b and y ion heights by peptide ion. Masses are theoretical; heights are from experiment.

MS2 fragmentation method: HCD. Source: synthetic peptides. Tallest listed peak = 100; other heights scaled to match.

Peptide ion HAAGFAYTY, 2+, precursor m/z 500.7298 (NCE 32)
182.081 Th, 70 y1
209.103 Th, 33 b2
280.140 Th, 7 b3
283.129 Th, 52 y2
337.162 Th, 8 b4
410.193 Th, 5 b8(2+)
484.230 Th, 32 b5
555.267 Th, 100 b6
718.331 Th, 45 b7
819.378 Th, 7 b8

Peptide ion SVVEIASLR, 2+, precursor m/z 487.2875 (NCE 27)
175.119 Th, 5 y1
187.108 Th, 93 b2
280.182 Th, 3 y5(2+)
286.176 Th, 26 b3
288.203 Th, 3 y2
375.235 Th, 21 y3
394.237 Th, 23 y7(2+)
415.219 Th, 20 b4
446.272 Th, 65 y4
528.303 Th, 2 b5
559.356 Th, 84 y5
688.399 Th, 86 y6
787.467 Th, 100 y7

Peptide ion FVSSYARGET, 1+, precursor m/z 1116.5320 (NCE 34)
247.144 Th, 79 b2
306.130 Th, 3 y3
334.176 Th, 40 b3
421.208 Th, 18 b4
462.231 Th, 26 y4
533.268 Th, 22 y5
584.271 Th, 15 b5
655.309 Th, 14 b6
696.331 Th, 19 y6
811.410 Th, 100 b7
868.431 Th, 16 b8
870.395 Th, 13 y8
969.464 Th, 93 y9
997.474 Th, 93 b9

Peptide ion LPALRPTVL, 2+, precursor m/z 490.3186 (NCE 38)
132.102 Th, 17 y1
211.144 Th, 7 b2
231.170 Th, 4 y2
282.181 Th, 4 b3
332.218 Th, 2 y3
424.771 Th, 1 b8(2+)
429.271 Th, 8 y4
433.777 Th, 16 y8(2+)
551.366 Th, 2 b5
585.372 Th, 11 y5
698.456 Th, 41 y6
749.467 Th, 3 b7
769.493 Th, 100 y7
848.535 Th, 2 b8
866.546 Th, 46 y8

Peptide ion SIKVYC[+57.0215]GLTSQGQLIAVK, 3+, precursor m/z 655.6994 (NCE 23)
147.113 Th, 29 y1
201.123 Th, 10 b2
246.181 Th, 12 y2
317.218 Th, 38 y3
329.218 Th, 2 b3
404.705 Th, 9 b7(2+)
428.287 Th, 8 b4
428.766 Th, 14 y8(2+)
430.302 Th, 15 y4
461.247 Th, 17 b8(2+)
472.282 Th, 27 y9(2+)
511.771 Th, 52 b9(2+)
522.806 Th, 32 y10(2+)
543.386 Th, 13 y5
555.287 Th, 6 b10(2+)
591.350 Th, 7 b5
619.316 Th, 12 b11(2+)
647.827 Th, 7 b12(2+)
671.445 Th, 10 y6
687.874 Th, 2 y13(2+)
711.856 Th, 7 b13(2+)
728.466 Th, 100 y7
751.381 Th, 16 b6
768.398 Th, 15 b14(2+)
769.406 Th, 8 y14(2+)
808.402 Th, 32 b7
818.940 Th, 2 y15(2+)
824.940 Th, 8 b15(2+)
856.525 Th, 42 y8
860.459 Th, 11 b16(2+)
882.987 Th, 11 y16(2+)
909.993 Th, 8 b17(2+)
921.486 Th, 47 b8
943.557 Th, 57 y9
1022.534 Th, 19 b9
1044.605 Th, 47 y10
1109.566 Th, 5 b10

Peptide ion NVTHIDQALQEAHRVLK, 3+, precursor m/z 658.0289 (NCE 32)
147.113 Th, 33 y1
214.119 Th, 42 b2
260.197 Th, 15 y2
315.166 Th, 12 b3
362.235 Th, 14 y6(2+)
440.220 Th, 7 b8(2+)
452.225 Th, 16 b4
490.785 Th, 6 y8(2+)
515.366 Th, 15 y4
565.309 Th, 15 b5
625.312 Th, 6 b11(2+)
646.875 Th, 15 y11(2+)
680.336 Th, 7 b6
704.389 Th, 33 y12(2+)
723.462 Th, 37 y6
760.931 Th, 52 y13(2+)
807.411 Th, 20 b14(2+)
808.395 Th, 23 b7
829.460 Th, 66 y14(2+)
852.505 Th, 49 y7
879.432 Th, 60 b8
879.984 Th, 100 y15(2+)
913.487 Th, 7 b16(2+)
929.518 Th, 6 y16(2+)
980.564 Th, 42 y8
992.516 Th, 23 b9
1093.648 Th, 6 y9
1407.770 Th, 7 y12

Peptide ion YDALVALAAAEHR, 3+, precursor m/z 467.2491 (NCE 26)
156.593 Th, 1 y2(2+)
175.119 Th, 12 y1
221.114 Th, 1 y3(2+)
256.632 Th, 8 y4(2+)
279.098 Th, 92 b2
292.151 Th, 19 y5(2+)
312.178 Th, 24 y2
327.670 Th, 26 y6(2+)
350.135 Th, 47 b3
384.212 Th, 25 y7(2+)
419.730 Th, 50 y8(2+)
441.220 Th, 23 y3
463.219 Th, 10 b4
469.264 Th, 81 y9(2+)
512.258 Th, 52 y4
525.806 Th, 37 y10(2+)
561.325 Th, 100 y11(2+)
583.295 Th, 84 y5
618.838 Th, 71 y12(2+)
633.324 Th, 18 b6
654.332 Th, 97 y6
746.408 Th, 8 b7
767.416 Th, 35 y7
817.445 Th, 3 b8
838.453 Th, 49 y8
937.521 Th, 12 y9

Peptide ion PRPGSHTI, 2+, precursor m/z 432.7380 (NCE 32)
132.102 Th, 9 y1
233.150 Th, 45 y2
254.161 Th, 67 b2
316.667 Th, 100 b6(2+)
367.191 Th, 96 b7(2+)
370.208 Th, 4 y3
408.235 Th, 8 b4
495.267 Th, 49 b5
611.315 Th, 17 y6
632.326 Th, 72 b6